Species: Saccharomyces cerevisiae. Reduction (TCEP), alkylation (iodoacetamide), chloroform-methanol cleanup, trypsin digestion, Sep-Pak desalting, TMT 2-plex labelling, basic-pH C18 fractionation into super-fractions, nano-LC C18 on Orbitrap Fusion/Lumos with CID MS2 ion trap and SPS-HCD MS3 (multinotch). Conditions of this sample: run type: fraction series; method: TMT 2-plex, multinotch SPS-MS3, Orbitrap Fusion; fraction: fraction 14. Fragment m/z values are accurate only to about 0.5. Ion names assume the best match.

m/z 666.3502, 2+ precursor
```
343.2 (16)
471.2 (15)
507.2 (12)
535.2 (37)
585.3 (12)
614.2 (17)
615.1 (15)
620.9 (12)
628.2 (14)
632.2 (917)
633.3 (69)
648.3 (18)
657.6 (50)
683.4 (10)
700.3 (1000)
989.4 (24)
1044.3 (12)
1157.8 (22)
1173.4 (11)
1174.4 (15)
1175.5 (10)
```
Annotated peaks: y4 535.2, y5 632.2, y8 989.4, b1 343.2, b2 471.2, b3 585.3, b4 700.3, y5-H2O 614.2, y5 isotope 633.3
Candidates, best first: {"[TMT6plex]-LQNDPSC[Carbamidomethyl]IR": "99%"}
Modified residues: a TMT 6/10/11-plex tag on the N-terminus and carbamidomethylation on C7; Protein: Ribosome assembly protein 1 (RIA1, P53893); Taxon: Saccharomyces cerevisiae; Precursor neutral mass: 1330.686 Da; Residues whose order the peaks leave open: S6-R9